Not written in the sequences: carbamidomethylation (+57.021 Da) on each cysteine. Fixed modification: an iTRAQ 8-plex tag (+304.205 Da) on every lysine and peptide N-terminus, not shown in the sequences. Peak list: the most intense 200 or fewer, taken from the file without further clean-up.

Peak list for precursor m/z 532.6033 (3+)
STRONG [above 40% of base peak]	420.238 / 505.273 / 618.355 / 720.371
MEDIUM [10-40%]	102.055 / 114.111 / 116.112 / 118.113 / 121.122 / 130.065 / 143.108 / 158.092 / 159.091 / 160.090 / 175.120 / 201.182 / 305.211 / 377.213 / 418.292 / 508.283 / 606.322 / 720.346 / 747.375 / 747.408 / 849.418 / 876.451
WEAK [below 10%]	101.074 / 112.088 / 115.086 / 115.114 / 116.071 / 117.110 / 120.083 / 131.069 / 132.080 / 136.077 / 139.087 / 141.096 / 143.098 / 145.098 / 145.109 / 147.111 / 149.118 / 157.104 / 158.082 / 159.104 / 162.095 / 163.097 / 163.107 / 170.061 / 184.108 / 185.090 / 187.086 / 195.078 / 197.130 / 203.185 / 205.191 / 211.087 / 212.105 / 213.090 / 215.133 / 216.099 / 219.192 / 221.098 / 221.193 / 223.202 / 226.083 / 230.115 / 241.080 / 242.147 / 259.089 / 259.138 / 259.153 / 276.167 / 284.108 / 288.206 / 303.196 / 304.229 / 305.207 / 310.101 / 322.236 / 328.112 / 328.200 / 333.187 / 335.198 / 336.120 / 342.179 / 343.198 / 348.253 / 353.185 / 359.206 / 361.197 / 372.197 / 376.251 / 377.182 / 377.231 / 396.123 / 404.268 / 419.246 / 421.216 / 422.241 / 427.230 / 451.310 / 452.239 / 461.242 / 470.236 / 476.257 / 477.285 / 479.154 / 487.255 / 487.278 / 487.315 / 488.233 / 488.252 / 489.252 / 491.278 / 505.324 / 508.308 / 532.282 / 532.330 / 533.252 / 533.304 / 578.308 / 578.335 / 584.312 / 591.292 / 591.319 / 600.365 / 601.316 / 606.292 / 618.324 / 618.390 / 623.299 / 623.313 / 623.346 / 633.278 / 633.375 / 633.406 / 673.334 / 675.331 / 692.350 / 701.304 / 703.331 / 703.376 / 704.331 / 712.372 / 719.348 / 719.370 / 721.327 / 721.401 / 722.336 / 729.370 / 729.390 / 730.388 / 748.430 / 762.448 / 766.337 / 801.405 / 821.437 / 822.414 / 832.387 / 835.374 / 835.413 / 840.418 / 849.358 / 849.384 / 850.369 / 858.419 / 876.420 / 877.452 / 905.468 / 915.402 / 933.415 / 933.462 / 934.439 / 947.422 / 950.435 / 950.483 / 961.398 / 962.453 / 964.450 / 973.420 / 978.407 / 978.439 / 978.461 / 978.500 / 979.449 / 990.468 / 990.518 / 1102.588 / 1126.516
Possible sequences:
1. DWNEELQTTR: secure, 99%
PTMs: only the fixed ones; Monoisotopic mass: 1594.7894 Da; Mass error: -0.8 ppm; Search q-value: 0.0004; Residues whose order the peaks leave open: none
Ions assigned:
immonium E: 102.055
immonium R-NH3: 112.088
reporter: 114.111
reporter: 115.114
reporter: 116.112
reporter: 117.110
reporter: 118.113
reporter: 121.122
y1-NH3: 158.092
immonium W: 159.091
y1: 175.120
internal QT-H2O: 212.105
internal QT: 230.115
y2-NH3: 259.138
y2: 276.167
internal LQT: 343.198
y3-H2O: 359.206
y3: 377.213
b1: 420.238
y4-H2O: 487.255
y4-NH3: 488.252
y4: 505.273
a2: 578.335
b2: 606.322
y5: 618.355
b3-NH3: 703.331
b3-NH3 isotope: 704.331
b3: 720.371
y6-H2O: 729.390
y6-NH3: 730.388
y6: 747.408
b4-NH3: 832.387
b4: 849.418
y7-H2O: 858.419
y7: 876.451
y7 isotope: 877.452
b5: 978.461

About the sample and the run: The sample was sourced from Felis catus. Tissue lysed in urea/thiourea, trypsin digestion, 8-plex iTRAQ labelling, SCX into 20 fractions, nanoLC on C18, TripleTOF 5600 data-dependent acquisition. Conditions of this sample: time: 7 days post-infection. Proteolysis: trypsin. Spectra were acquired on TripleTOF 5600.